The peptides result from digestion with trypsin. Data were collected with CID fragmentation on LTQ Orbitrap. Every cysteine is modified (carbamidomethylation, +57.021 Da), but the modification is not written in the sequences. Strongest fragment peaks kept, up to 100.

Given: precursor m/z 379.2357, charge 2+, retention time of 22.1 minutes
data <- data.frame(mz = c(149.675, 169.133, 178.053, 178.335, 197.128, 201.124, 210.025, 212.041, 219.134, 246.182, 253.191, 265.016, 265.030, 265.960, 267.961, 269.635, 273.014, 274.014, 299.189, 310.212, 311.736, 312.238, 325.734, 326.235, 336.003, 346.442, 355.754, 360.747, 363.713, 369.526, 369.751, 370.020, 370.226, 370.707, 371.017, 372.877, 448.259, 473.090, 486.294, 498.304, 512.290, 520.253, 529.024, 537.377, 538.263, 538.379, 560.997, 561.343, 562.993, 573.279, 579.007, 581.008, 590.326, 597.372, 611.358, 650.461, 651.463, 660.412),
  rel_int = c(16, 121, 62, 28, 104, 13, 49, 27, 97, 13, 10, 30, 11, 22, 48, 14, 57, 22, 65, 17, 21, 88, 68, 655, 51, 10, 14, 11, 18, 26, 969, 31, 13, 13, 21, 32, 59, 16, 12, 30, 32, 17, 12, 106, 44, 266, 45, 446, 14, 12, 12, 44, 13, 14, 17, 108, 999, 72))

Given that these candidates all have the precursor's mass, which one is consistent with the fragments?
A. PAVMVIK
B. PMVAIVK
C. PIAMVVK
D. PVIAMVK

Selected: D, PVIAMVK. Matched b and y ions per candidate: 2 for A, 4 for B, 4 for C and 8 for D.

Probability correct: 95%
Fragment matches:
- 561.343: y5
- 169.133: a2
- 197.128: b2
- 660.412: y6
- 448.259: y4
- 512.290: b5
- 310.212: b3
- 611.358: b6
- 370.226: precursor-H2O²⁺
- 246.182: y2